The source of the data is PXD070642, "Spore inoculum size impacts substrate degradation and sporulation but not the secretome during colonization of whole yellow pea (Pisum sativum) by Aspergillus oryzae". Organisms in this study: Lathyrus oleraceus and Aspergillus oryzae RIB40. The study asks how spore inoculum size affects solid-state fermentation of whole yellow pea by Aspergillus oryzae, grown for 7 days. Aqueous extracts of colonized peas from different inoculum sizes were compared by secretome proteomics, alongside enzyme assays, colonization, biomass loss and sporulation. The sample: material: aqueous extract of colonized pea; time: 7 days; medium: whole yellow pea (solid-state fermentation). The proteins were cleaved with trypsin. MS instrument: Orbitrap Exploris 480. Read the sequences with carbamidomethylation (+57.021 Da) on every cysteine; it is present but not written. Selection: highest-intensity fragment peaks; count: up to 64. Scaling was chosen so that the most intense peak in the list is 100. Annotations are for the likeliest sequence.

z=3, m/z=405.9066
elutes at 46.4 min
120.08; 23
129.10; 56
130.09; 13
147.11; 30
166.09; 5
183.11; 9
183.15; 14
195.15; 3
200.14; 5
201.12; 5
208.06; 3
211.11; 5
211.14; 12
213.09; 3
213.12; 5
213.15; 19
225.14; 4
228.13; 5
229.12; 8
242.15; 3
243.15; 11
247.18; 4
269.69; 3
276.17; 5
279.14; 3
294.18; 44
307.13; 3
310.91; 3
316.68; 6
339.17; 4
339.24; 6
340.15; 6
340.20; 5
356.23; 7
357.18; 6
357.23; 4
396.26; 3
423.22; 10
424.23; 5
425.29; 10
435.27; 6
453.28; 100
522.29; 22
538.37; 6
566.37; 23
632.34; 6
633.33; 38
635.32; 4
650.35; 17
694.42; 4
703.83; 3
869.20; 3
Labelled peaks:
* 120.08 = immonium F
* 129.10 = y1-H2O
* 130.09 = y1-NH3
* 147.11 = y1
* 183.15 = int PI-CO
* 200.14 = int QV-CO
* 201.12 = int VE-CO
* 211.11 = int VE-H2O
* 211.14 = int PI
* 225.14 = b3-H2O
* 228.13 = int QV
* 229.12 = int VE
* 242.15 = int IQ
* 243.15 = b3
* 276.17 = y2-H2O
* 294.18 = y2
* 316.68 = y5-H2O++
* 339.17 = int QVE-H2O
* 339.24 = int KPI
* 340.20 = b4
* 357.18 = int QVE
* 396.26 = int GKPI
* 423.22 = y3
* 425.29 = a5
* 435.27 = b5-H2O
* 453.28 = b5
* 522.29 = y4
* 538.37 = a6
* 566.37 = b6
* 632.34 = y5-H2O
* 633.33 = y5-NH3
* 650.35 = y5
* 694.42 = b7
Proposed peptides:
  GGKPIIQVEFK [99%]
Theoretical neutral mass: 1214.7023 Da; Share of listed intensity explained: 85%; Bond coverage: 8 of 10; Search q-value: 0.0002; From protein: Endoplasmic reticulum chaperone BIP (AO090012000995, Q2UBH7); Neutral mass: 1214.698 Da